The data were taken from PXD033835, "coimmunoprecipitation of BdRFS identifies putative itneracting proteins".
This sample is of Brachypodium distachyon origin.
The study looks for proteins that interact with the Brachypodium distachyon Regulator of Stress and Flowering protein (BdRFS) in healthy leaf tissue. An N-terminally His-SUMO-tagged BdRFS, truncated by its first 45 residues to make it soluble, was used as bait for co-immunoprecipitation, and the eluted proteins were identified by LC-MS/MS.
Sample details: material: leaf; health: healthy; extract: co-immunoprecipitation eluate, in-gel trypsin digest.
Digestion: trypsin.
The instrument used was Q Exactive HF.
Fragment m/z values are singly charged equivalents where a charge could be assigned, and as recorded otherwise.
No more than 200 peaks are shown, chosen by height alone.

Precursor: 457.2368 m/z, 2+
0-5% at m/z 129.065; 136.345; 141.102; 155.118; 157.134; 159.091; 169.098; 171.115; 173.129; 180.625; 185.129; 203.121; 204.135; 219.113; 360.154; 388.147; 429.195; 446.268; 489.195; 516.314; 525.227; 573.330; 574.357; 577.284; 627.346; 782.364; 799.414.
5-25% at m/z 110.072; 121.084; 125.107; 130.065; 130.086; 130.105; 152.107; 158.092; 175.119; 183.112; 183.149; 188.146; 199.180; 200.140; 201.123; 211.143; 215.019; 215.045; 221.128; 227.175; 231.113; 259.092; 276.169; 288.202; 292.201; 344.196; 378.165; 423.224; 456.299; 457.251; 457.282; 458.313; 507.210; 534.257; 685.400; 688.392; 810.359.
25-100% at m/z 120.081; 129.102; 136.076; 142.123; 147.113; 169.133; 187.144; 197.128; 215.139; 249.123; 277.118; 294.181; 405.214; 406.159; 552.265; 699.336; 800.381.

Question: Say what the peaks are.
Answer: 147.113 (y1 +K), 294.181 (y2 +F), 423.224 (y3 +E), 552.265 (y4 +E), 699.336 (y5 +F), 800.381 (y6 +T), 215.139 (b2 +LT), 129.102 (y1-H2O), 130.086 (y1-NH3), 276.169 (y2-H2O), 405.214 (y3-H2O), 534.257 (y4-H2O), 782.364 (y6-H2O), 197.128 (b2-H2O), 344.196 (b3-H2O), 187.144 (a2), 221.128 (int TF-CO), 231.113 (int TF-H2O), 249.123 (int TF), 259.092 (int EE), 277.118 (int FE), 360.154 (int TFE-H2O), 378.165 (int TFE), 388.147 (int FEE-H2O), 406.159 (int FEE), 507.210 (int TFEE), 120.081 (imm F), 121.084 (imm F isotope), 130.105 (y1-H2O isotope), 188.146 (a2 isotope)

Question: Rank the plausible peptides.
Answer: LTFEEFK, very high

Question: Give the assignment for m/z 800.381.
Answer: Ion: y6. m/z: 800.381. Corresponds to the last 6 residues (TFEEFK), charge 1+.